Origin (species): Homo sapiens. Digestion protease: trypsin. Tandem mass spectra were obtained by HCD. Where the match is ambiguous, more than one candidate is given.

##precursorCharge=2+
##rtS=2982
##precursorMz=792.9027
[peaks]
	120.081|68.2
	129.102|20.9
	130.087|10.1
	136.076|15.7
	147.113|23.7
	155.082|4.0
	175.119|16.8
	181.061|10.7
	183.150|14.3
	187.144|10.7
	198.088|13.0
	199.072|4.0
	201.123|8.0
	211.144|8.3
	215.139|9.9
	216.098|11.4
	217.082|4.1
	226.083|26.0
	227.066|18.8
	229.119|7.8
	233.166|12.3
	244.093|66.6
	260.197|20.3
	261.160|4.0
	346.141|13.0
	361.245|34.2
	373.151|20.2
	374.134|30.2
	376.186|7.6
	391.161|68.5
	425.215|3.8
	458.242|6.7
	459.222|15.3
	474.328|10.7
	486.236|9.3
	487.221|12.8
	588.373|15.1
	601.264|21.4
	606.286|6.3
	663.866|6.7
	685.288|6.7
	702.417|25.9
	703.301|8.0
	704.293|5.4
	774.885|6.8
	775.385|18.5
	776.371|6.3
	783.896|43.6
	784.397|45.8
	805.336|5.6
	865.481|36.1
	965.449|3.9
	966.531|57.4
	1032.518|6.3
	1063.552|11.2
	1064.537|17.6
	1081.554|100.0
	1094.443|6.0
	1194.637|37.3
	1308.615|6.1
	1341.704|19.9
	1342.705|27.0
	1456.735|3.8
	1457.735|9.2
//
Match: QDFLDTYNNLTLK
Match probability: 99%
Elemental formula: C71H109N17O24
Organism: Homo sapiens
Order taken from the database: none
Peak labels: {"120.081": "F immonium", "129.102": "y1-H2O", "130.087": "y1-NH3", "136.076": "Y immonium", "147.113": "y1", "187.144": "int(LT-CO)", "199.072": "int(DT-H2O)", "201.123": "int(LD-CO)", "215.139": "int(LT)", "216.098": "a2", "217.082": "int(DT)", "226.083": "b2-H2O", "227.066": "b2-NH3", "229.119": "int(LD)", "233.166": "int(FL-CO)", "244.093": "b2", "260.197": "y2", "261.160": "int(FL)", "361.245": "y3", "373.151": "b3-H2O", "374.134": "b3-NH3", "376.186": "int(DFL)", "391.161": "b3", "474.328": "y4", "486.236": "b4-H2O", "487.221": "b4-NH3", "588.373": "y5", "601.264": "b5-H2O", "702.417": "y6", "703.301": "b6-NH3", "783.896": "p-H2O^2+", "784.397": "p-H2O^2+ 13C", "865.481": "y7", "966.531": "y8", "1063.552": "y9-H2O", "1064.537": "y9-NH3", "1081.554": "y9", "1094.443": "b9-NH3", "1194.637": "y10", "1341.704": "y11", "1342.705": "y11 13C", "1456.735": "y12"}